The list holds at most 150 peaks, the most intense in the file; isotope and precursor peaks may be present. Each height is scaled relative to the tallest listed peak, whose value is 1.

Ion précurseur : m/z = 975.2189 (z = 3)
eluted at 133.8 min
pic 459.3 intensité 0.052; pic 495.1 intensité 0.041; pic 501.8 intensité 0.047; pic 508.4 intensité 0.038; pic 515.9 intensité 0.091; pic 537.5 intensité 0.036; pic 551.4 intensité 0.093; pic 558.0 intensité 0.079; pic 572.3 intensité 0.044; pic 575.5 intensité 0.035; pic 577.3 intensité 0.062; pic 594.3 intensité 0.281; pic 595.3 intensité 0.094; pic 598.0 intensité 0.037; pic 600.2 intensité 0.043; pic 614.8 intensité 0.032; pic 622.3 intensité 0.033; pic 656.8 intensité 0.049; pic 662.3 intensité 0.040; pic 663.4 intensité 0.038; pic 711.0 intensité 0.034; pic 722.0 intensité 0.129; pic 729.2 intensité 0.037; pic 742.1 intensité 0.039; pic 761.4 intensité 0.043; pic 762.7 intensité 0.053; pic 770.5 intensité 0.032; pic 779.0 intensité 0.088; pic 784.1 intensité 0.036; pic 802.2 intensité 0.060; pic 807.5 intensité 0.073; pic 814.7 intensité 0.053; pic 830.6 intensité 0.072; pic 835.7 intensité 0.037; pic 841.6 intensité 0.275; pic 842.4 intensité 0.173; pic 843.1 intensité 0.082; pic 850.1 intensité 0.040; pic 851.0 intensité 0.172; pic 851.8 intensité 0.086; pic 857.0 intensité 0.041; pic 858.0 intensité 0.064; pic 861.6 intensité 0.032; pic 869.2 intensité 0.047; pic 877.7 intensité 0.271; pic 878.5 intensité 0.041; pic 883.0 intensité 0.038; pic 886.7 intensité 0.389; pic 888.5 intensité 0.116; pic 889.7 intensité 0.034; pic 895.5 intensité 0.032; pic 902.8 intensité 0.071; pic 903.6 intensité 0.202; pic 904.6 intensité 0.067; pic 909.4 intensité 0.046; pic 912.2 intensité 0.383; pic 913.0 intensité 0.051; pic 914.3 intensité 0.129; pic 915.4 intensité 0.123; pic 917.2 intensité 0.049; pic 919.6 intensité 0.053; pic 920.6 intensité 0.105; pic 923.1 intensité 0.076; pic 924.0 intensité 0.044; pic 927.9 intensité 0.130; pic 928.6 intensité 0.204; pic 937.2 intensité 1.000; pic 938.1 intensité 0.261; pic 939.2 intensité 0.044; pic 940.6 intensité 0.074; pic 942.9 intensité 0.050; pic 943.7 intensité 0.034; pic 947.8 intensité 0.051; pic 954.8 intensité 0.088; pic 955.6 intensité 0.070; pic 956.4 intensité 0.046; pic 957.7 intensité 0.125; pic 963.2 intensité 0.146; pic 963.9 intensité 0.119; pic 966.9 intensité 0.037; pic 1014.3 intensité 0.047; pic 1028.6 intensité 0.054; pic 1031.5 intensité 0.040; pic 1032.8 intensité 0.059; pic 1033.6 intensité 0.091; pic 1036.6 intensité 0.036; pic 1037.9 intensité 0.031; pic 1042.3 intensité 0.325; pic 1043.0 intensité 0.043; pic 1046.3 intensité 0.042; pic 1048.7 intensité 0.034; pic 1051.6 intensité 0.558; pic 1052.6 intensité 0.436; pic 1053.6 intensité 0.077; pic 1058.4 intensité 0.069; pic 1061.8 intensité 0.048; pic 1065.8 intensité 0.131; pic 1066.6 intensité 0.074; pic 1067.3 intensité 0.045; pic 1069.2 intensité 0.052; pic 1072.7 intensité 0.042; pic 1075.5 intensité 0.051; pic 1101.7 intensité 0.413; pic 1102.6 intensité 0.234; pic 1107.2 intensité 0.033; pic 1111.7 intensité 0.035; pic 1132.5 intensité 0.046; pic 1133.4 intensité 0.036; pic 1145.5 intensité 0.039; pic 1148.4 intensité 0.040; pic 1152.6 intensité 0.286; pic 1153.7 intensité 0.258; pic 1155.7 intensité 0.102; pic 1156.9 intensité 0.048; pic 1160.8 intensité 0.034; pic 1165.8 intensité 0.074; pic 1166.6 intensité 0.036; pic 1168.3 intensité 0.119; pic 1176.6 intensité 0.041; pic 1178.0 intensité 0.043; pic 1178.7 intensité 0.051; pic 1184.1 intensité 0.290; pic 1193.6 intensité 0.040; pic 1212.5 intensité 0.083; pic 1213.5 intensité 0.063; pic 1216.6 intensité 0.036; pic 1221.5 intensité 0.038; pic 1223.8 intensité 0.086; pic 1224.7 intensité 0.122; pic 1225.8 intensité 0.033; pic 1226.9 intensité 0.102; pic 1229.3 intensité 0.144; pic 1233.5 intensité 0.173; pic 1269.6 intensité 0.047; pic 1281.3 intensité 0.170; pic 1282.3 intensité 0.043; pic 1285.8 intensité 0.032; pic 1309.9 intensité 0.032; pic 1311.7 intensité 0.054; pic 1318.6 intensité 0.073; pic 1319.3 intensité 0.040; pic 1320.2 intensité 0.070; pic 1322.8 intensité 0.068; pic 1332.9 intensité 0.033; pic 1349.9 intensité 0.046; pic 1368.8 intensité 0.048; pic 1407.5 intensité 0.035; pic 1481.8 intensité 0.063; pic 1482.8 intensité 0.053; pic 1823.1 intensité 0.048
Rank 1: [+229.1629]-GHAVPPTLVPLMNGSATPLPTALGLGGR (0.99)
Modified residues: a TMT 6/10/11-plex tag on the N-terminus | Explained intensity: 45% | Cleavages seen: 12 of 27 | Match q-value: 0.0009 | Protein match: Interferon regulatory factor 2-binding protein 2 (IRF2BP2, Q7Z5L9) | Position in protein: 181-208 | Order not fixed by the main ion series: H2-V4, P5-V9, P10-L11, G14-S15, P18-L19, P20-A22, G24-R28
Assignments: 459.3 y5, 551.4 b9 2+, 572.3 y6, 594.3 b4, 595.3 b4 13C, 722.0 b12 2+, 779.0 b13 2+, 841.6 y9, 842.4 y9 13C, 851.0 b15 2+, 877.7 b16-H2O 2+, 886.7 b16 2+, 912.2 y19 2+, 937.2 b17 2+, 1042.3 b19 2+, 1051.6 y11, 1052.6 y11 13C, 1101.7 b9, 1102.6 b9 13C, 1152.6 y12, 1153.7 y12 13C, 1165.8 y24 2+, 1223.8 y13, 1233.5 b23 2+, 1311.7 b11, 1319.3 y27 2+, 1481.8 y16, 1482.8 y16 13C

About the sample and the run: The sample derives from Homo sapiens. Recorded for this sample: fraction: 2. The protease here was trypsin. How were the spectra acquired? On Orbitrap Fusion Lumos, using CID. Fragment masses are of low resolution, good to about 0.5 m/z.